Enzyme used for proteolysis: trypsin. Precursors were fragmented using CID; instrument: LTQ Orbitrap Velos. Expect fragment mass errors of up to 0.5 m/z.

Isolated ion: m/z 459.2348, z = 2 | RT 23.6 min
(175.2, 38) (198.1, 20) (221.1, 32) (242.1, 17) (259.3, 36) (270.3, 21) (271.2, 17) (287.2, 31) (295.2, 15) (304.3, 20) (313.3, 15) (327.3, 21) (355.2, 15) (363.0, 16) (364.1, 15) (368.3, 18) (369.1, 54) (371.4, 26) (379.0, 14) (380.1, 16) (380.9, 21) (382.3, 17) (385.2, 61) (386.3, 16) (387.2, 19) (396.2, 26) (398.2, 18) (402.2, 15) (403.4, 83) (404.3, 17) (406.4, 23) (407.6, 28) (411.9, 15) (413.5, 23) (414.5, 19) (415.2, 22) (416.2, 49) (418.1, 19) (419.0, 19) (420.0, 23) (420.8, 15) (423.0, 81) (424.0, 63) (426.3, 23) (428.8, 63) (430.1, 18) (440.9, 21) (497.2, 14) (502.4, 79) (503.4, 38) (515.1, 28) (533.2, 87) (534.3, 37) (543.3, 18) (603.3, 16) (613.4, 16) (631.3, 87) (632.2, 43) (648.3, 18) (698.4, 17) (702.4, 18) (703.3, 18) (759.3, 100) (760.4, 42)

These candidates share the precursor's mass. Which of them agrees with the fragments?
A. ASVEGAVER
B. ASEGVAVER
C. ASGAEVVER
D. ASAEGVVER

C, that is, ASGAEVVER. Tally of matched b and y ions: 8 for A, 8 for B, 12 for C and 9 for D.

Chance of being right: 0.99
Interpreted peaks: 175.2 [y1]; 198.1 [b3-H2O]; 287.2 [b4]; 304.3 [y2]; 398.2 [b5-H2O]; 403.4 [y3]; 404.3 [y3 isotope]; 416.2 [b5]; 497.2 [b6-H2O]; 502.4 [y4]; 631.3 [y5]; 632.2 [y5 isotope]; 702.4 [y6]; 759.3 [y7]; 760.4 [y7 isotope]